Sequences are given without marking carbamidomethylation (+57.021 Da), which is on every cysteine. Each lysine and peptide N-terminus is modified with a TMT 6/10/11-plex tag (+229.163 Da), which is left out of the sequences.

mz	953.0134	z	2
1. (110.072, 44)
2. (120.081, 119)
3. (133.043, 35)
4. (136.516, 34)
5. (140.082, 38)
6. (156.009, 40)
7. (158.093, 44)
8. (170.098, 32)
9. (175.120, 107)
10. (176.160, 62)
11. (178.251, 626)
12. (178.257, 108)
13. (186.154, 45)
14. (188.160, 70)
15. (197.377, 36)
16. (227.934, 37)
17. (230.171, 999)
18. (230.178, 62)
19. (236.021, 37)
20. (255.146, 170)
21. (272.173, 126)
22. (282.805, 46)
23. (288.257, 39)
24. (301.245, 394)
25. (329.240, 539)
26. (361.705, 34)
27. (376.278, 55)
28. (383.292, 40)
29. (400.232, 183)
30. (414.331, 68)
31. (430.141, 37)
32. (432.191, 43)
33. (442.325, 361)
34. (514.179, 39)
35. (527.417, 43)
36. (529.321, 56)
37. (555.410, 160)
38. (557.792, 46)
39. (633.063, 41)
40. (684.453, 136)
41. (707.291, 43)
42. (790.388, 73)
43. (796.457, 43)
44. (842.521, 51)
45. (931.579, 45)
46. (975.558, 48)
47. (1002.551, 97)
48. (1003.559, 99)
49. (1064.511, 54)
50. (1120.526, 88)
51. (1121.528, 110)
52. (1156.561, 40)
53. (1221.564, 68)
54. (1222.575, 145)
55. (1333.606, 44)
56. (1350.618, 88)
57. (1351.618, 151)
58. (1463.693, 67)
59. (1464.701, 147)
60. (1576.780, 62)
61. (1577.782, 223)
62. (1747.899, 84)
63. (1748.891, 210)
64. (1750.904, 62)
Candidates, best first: {"VLIETGCIGGFEQPR": 0.99}
Modified residues: only the fixed ones | Molecular formula: C81[13C]4H138N21[15N]O25S | Precursor mass error: +4.9 ppm | Explained intensity: 59% | Cleavages seen: 11 of 14 | Protein's organism: Desulfitobacterium hafniense | Neutral mass: 1904.012 Da | Residues whose order the peaks leave open: G9-E12
Marked peaks: y1+ at 175.120, y2+ at 272.173, y3+ at 400.232, y7+ at 790.388, y10+ at 1120.526, y11+ at 1221.564, y12+ at 1350.618, y13+ at 1463.693, y14+ at 1576.780, b1+ at 329.240, b2+ at 442.325, b3+ at 555.410, b4+ at 684.453, b6+ at 842.521, b7+ at 1002.551, y1-NH3+ at 158.093, y2-NH3+ at 255.146, a1+ at 301.245, a2+ at 414.331, a3+ at 527.417, internal-TGCI at 432.191, immonium F at 120.081, immonium C(cam) at 133.043, intact tag at 230.171, b7+ isotope at 1003.559, y10+ isotope at 1121.528

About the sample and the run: Sample: Desulfitobacterium hafniense DCB-2. The digest was prepared with trypsin. Spectra were recorded on Orbitrap Fusion Lumos using HCD fragmentation.